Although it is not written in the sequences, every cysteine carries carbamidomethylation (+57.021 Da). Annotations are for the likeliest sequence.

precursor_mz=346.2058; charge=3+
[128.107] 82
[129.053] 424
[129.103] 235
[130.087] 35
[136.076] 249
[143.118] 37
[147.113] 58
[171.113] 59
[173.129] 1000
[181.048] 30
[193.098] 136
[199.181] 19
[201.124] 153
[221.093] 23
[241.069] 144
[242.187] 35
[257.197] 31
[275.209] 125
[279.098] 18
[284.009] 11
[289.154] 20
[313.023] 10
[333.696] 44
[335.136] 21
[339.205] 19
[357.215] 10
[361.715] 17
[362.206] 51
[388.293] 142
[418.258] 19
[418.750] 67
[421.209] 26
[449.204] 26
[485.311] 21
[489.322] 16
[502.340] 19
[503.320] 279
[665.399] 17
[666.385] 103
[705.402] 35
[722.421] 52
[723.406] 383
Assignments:
| m/z | ion |
|---|---|
| 147.113 | y1 +K |
| 275.209 | y2 +K |
| 388.293 | y3 +L |
| 503.320 | y4 +N[Deamidated] |
| 666.385 | y5 +Y |
| 333.696 | y5²⁺ |
| 723.406 | y6 +G |
| 362.206 | y6²⁺ |
| 418.750 | y7²⁺ +L |
| 201.124 | b2 +SI |
| 129.103 | y1-H2O |
| 130.087 | y1-NH3 |
| 257.197 | y2-H2O |
| 485.311 | y4-H2O |
| 173.129 | a2 |
| 143.118 | internal LG-CO |
| 171.113 | internal LG |
| 193.098 | internal GY-CO |
| 221.093 | internal GY |
| 242.187 | internal LK |
| 279.098 | internal YN[Deamidated] |
| 357.215 | internal N[Deamidated]LK |
| 449.204 | internal LGYN[Deamidated] |
| 136.076 | imm Y |
Assignment: SILGYN[Deamidated]LKK - very high, 99%
Mods: deamidation on N6
Chemical formula: C48H81N11O14
Calculated mass: 1035.5964 Da
Precursor error: -0.8 ppm
Share of listed intensity explained: 77%
Cleavages seen: 7 of 8
From protein: Galactosylceramide sulfotransferase (GAL3ST1, Q99999)
Organism: Homo sapiens
Neutral mass: 1035.596 Da

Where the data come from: The sample analysed here came from Homo sapiens. Protease used: trypsin. The technique used to fragment the peptides was HCD.